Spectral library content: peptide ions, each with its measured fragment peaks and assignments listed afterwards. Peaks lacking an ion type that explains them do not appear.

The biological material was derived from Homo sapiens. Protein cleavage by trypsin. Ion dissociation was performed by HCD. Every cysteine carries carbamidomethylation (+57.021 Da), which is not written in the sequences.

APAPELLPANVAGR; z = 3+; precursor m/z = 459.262
141.1024 25 a2
169.0974 22 b2
175.1190 14 y1
227.1021 6 internal PE
232.1407 8 y2
283.1402 19 internal PAN
303.1773 67 y3
334.1806 17 y7-NH3 2+
340.1870 23 internal PEL
342.6945 51 y7 2+
382.2084 4 internal PANV
395.1938 7 internal PAPE
402.2456 25 y4
411.2225 16 internal APEL
466.2287 9 b5
508.2776 7 internal PAPEL
516.2897 63 y5
551.3181 19 a6
570.2983 5 y6-NH3
579.3148 62 b6
587.3251 35 y6
621.3585 6 internal PAPELL
664.4050 14 a7
667.3526 20 y7-NH3
684.3788 100 y7
692.3982 73 b7
974.5304 7 b10
Match probability: 99%

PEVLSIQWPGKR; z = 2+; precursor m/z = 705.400
175.1189 15 y1
199.1076 35 a2
201.1238 4 internal LS
227.1025 98 b2
283.1764 4 internal PGK
298.1760 4 a3
326.1709 77 b3
360.2361 4 y3
411.2620 10 a4
439.2546 16 b4
457.2877 41 y4
486.2766 3 y8 2+
508.2763 13 b5-H2O
526.2876 8 b5
542.8163 5 y9 2+
592.3519 9 y10 2+
621.3622 5 b6-H2O
626.3444 3 y5-NH3
643.3676 33 y5
656.8712 4 y11 2+
754.3996 6 y6-NH3
767.4302 4 b7
771.4254 51 y6
884.5092 34 y7
954.5139 5 y8-NH3
971.5411 100 y8
1084.6257 67 y9
1183.6947 41 y10
1312.7366 11 y11
Match probability: 99%

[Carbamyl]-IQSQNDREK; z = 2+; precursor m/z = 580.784
101.0711 39 imm. Q
129.1020 82 a1
147.1124 21 y1
157.0968 35 b1
285.1550 27 b2
432.2550 22 y3
438.7104 24 y7 2+
493.7350 34 y8-H2O 2+
494.2281 74 y8-NH3 2+
502.7394 72 y8 2+
572.2700 83 p-NH3 2+
661.3244 26 y5
789.3830 24 y6
859.3887 13 y7-NH3
876.4139 100 y7
987.4501 15 y8-NH3
1004.4741 28 y8
Match probability: 99%

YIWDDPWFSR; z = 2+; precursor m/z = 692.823
120.0812 4 imm. F
136.0758 55 imm. Y
159.0918 30 imm. W
175.1195 4 y1
249.1600 100 a2
262.1514 6 y2
277.1546 17 b2
300.1692 1 internal IW
302.1136 4 internal WD
346.6804 1 y5 2+
409.2200 5 y3
417.1395 6 internal WDD
546.2333 14 y8-NH3 2+
554.7482 4 y8 2+
595.2997 2 y4
807.3794 22 y6
922.4061 27 y7
1090.4760 1 y8-H2O
1108.4849 95 y8
1221.5620 4 y9
Match probability: 99%

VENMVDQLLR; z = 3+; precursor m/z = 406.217
175.1196 34 y1
201.1242 10 a2
215.1033 6 internal VD
218.0968 5 internal NM-CO
226.0829 8 internal EN-H2O
229.1189 29 b2
244.0933 18 internal EN
246.0914 6 internal NM
271.1776 11 y2-NH3
288.2040 45 y2
343.1623 100 b3
345.1578 9 internal NMV
375.1344 5 internal ENM
401.2886 47 y3
446.2061 11 a4
474.2041 19 b4
512.3212 27 y4-NH3
529.3476 32 y4
627.3502 14 y5-NH3
644.3749 61 y5
743.4445 5 y6
Match probability: 99%

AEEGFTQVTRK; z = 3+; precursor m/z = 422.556
120.0813 72 imm. F
129.1029 25 y1-H2O
147.1130 8 y1
169.0612 9 internal EG-H2O
173.0927 100 a2
187.0717 7 internal EG
201.0874 47 b2
303.2138 10 y2
307.6867 7 y5-NH3 2+
366.7229 35 y6 2+
404.2627 43 y3
468.7673 35 y8 2+
503.3333 73 y4
524.2853 35 y9-H2O 2+
533.2867 9 y9 2+
614.3685 7 y5-NH3
631.3907 49 y5
732.4336 40 y6
Match probability: 99%